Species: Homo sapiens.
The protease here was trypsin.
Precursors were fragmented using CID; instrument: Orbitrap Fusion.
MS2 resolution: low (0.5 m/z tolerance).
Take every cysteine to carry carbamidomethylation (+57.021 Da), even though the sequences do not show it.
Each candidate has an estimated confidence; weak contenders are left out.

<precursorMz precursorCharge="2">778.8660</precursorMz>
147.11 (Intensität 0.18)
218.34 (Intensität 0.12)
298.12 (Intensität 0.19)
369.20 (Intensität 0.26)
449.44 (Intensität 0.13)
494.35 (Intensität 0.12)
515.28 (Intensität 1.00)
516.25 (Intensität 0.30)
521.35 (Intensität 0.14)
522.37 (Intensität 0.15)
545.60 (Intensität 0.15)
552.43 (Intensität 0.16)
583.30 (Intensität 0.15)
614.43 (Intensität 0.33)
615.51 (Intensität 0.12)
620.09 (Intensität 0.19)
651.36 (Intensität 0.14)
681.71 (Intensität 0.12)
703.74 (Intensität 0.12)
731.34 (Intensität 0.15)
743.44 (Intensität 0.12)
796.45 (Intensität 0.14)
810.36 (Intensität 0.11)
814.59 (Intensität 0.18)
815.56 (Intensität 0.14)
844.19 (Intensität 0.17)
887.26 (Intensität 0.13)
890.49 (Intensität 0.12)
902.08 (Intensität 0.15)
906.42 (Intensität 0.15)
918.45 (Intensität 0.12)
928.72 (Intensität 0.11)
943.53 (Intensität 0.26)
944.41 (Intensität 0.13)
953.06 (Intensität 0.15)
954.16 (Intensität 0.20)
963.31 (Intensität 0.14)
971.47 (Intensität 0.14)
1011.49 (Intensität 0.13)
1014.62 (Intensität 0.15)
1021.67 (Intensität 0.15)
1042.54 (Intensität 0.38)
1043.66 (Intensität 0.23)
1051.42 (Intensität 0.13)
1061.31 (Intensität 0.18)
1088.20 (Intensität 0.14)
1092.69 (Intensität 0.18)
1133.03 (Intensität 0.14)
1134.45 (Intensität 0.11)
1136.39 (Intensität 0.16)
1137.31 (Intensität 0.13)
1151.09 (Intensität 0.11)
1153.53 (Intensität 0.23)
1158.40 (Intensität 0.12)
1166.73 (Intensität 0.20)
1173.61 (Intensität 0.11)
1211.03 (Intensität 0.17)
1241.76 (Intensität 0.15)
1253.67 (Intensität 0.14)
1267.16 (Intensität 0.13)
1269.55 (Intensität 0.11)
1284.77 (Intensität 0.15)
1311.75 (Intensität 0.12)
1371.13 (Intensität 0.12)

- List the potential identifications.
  {"GFAFVEYEVPEAAQ": "almost certain, 99%"}

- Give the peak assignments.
  147.11: y1 +Q
515.28: y5
614.43: y6 +V
743.44: y7 +E
906.42: y8 +Y
522.37: b5
651.36: b6 +E
814.59: b7 +Y
943.53: b8 +E
1042.54: b9 +V
796.45: b7-H2O
494.35: a5
516.25: y5 isotope
615.51: y6 isotope
944.41: b8 isotope
1043.66: b9 isotope

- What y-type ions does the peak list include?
  y1, y5, y6, y7 and y8.